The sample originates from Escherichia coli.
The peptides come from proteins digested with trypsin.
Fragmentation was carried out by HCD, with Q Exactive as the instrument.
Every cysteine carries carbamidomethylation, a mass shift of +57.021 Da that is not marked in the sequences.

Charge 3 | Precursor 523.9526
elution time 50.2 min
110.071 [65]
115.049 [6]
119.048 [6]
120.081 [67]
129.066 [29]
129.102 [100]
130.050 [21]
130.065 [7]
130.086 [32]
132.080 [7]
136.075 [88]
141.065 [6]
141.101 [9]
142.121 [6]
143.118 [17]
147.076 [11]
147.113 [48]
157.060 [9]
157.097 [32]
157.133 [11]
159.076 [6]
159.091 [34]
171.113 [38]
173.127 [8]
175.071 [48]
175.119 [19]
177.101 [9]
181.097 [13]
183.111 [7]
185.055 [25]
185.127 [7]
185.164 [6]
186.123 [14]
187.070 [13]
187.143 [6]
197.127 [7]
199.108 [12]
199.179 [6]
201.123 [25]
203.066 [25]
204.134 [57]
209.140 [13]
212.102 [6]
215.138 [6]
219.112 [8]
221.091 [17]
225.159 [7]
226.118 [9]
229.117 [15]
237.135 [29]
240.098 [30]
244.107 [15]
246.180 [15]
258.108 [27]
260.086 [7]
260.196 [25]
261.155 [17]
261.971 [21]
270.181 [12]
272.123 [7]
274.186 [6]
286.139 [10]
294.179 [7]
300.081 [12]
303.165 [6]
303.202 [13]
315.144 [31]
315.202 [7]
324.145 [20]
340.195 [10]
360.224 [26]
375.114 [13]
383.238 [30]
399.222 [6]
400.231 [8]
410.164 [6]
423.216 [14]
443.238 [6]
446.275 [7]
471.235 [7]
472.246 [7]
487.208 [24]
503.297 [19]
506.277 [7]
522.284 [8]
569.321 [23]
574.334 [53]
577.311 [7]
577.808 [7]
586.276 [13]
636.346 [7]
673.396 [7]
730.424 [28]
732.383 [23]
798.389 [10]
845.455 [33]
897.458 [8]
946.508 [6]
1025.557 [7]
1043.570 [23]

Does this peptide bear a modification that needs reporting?
Modifications to report: none.

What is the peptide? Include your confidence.
LGVEQPTLYWHVK
Reliability: high
Alternative assignments: -

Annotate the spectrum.
  129.10 y1-H2O
  136.08 immonium Y
  110.07 immonium H
  147.11 y1
  171.11 b2
  159.09 immonium W
  845.46 y6
  130.09 y1-NH3
  383.24 y3
  487.21 internal YWH
  732.38 y5
  569.32 y4
  1043.57 y8
  143.12 a2
  246.18 y2
  423.22 internal WHV
  586.28 internal YWHV
  270.18 b3
  286.14 internal GVE
  798.39 internal PTLYWH
  522.28 y8 2+
  577.81 y9-NH3 2+
  577.31 y9-H2O 2+
  1025.56 y8-H2O
  946.51 y7
  399.22 b4